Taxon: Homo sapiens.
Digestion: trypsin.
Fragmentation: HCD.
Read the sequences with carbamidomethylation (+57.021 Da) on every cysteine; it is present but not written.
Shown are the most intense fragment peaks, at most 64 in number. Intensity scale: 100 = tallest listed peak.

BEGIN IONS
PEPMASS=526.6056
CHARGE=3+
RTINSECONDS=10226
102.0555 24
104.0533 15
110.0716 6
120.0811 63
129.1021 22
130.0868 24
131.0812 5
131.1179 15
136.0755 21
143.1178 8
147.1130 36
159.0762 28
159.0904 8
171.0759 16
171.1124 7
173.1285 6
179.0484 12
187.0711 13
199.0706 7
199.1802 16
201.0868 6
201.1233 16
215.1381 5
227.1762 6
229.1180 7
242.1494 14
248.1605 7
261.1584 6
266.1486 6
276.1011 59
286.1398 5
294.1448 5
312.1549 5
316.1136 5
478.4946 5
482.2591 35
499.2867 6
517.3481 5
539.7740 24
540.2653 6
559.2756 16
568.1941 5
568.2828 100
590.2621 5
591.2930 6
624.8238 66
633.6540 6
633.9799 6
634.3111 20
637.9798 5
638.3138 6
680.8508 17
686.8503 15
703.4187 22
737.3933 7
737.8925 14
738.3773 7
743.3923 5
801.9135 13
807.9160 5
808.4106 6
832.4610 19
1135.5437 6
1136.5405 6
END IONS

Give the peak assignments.
m/z 147.11: y1 +K
m/z 248.16: y2 +T
m/z 517.35: y4 +RL
m/z 703.42: y5 +W
m/z 832.46: y6 +E
m/z 482.26: y7²⁺ +M
m/z 539.77: y8²⁺ +D
m/z 1135.54: y9 +G
m/z 568.28: y9²⁺
m/z 624.82: y10²⁺ +L
m/z 129.10: y1-H2O
m/z 130.09: y1-NH3
m/z 559.28: y9-H2O²⁺
m/z 199.07: b2-H2O
m/z 312.15: b3-H2O
m/z 102.06: a1
m/z 143.12: int. LG-CO
m/z 171.11: int. LG
m/z 173.13: int. SL-CO
m/z 199.18: int. LL-CO
m/z 201.12: int. SL
m/z 215.14: int. LT
m/z 227.18: int. LL
m/z 286.14: int. LGD
m/z 104.05: immonium M
m/z 159.09: immonium W
m/z 1136.54: y9 13C

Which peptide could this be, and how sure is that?
ESLLGDMEWRLTK
Certainty: 99%
Runners-up: n/a

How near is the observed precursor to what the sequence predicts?
Calculated m/z: 526.6046; error: +1.9 ppm.

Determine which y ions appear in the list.
y1, y2, y4, y5, y6, y7, y8, y9 and y10.

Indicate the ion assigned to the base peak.
That peak, m/z 568.2828, is y9²⁺: the last 9 residues (GDMEWRLTK), charge 2+.